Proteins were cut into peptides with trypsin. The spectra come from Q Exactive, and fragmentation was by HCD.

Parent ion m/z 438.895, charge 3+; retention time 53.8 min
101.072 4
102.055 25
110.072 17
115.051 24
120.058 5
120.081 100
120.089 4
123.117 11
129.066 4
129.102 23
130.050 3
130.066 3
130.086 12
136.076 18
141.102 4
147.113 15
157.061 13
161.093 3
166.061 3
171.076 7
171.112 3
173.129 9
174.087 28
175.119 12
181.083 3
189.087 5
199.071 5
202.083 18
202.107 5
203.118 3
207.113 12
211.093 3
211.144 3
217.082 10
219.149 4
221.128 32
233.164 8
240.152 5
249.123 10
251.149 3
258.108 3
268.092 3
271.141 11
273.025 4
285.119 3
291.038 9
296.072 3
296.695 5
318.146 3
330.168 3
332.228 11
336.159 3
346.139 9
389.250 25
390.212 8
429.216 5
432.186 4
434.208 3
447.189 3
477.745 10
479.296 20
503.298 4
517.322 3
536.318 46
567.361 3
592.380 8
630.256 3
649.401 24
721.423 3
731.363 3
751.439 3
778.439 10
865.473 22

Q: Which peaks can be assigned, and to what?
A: {"y1": 147.113, "y2": 389.250, "y3": 536.318, "y4": 649.401, "y5": 778.439, "y6": 865.473, "b2": 202.083, "y1-H2O": 129.102, "y1-NH3": 130.086, "b3-H2O": 285.119, "b4-H2O": 432.186, "a2": 174.087, "int. ST-CO": 161.093, "int. ST-H2O": 171.076, "int. ST": 189.087, "int. SE-H2O": 199.071, "int. SE": 217.082, "int. TF-CO": 221.128, "int. TF": 249.123, "int. SEL": 330.168, "int. FK[+114.0429]": 390.212, "int. LFK[+114.0429]": 503.298, "Imm-E": 102.055, "Imm-F": 120.081}

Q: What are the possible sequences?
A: NSTFSELFK[+114.0429]K
Reliability: 0.99